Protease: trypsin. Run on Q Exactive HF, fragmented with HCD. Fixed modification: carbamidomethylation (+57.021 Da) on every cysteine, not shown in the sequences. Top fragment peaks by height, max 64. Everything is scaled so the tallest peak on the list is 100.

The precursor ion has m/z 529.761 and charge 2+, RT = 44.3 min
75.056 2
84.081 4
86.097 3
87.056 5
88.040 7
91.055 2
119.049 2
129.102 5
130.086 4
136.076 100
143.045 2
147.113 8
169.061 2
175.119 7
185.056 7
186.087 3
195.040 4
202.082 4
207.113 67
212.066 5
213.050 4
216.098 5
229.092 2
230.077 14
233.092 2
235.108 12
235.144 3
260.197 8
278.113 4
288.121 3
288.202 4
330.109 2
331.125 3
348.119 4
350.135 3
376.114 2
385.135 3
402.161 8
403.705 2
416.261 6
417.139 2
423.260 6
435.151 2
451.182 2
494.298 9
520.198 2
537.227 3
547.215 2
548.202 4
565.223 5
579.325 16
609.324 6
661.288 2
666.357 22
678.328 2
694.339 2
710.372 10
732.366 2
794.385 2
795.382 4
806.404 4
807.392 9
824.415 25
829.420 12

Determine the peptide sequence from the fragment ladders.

Given a precursor m/z of 529.761 and a charge of 2+, the neutral mass equals 1057.507 Da.

y series, C-terminal residue first, counted from water plus a proton (19.018):
y1 147.113: +128.095 = K
y2 260.197: +113.084 = L/I
y3 423.260: +163.063 = Y
y4 494.298: +71.038 = A
y5 609.324: +115.026 = D
y6 710.372: +101.048 = T
y7 824.415: +114.043 = N
Step from the final y ion to the whole peptide (MH+): 234.10 = maybe A + Y, or F + S, or H + P; order not shown

b ladder as read from the N-terminus, with a proton (1.007) as the base:
b2 235.108: +234.101 = maybe A + Y, or F + S, or H + P; order not shown
b ion 565.223: +330.115 = an unresolved gap

Reading, N- to C-terminus: [234.101]NTDAYLK (unresolved stretches are given as masses). Each L may be isoleucine.

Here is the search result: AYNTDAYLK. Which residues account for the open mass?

AY accounts for the 234.101 gap (calc. 234.100).
Its calculated mass is 1057.508 Da, and the precursor gives 1057.507.

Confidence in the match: 0.99
Fragment ions: 84.08: imm K-NH3; 86.10: imm L/I; 87.06: imm N; 88.04: imm D; 129.10: y(1)-H2O; 130.09: y(1)-NH3; 136.08: imm Y; 147.11: y(1); 207.11: a(2); 216.10: internal NT; 235.11: b(2); 260.20: y(2); 278.11: internal YN; 288.12: internal TDA; 331.13: internal NTD; 350.14: internal DAY; 402.16: internal NTDA; 403.71: y(7)-H2O(2+); 423.26: y(3); 451.18: internal TDAY; 494.30: y(4); 537.23: a(5); 547.22: b(5)-H2O; 548.20: b(5)-NH3; 565.22: b(5); 609.32: y(5); 710.37: y(6); 806.40: y(7)-H2O; 807.39: y(7)-NH3; 824.42: y(7)
Probably mixed in: DNYSYQLR [z=2] - 175.12: y(1); 230.08: b(2); 288.20: y(2); 416.26: y(3); 579.33: y(4); 666.36: y(5); 829.42: y(6)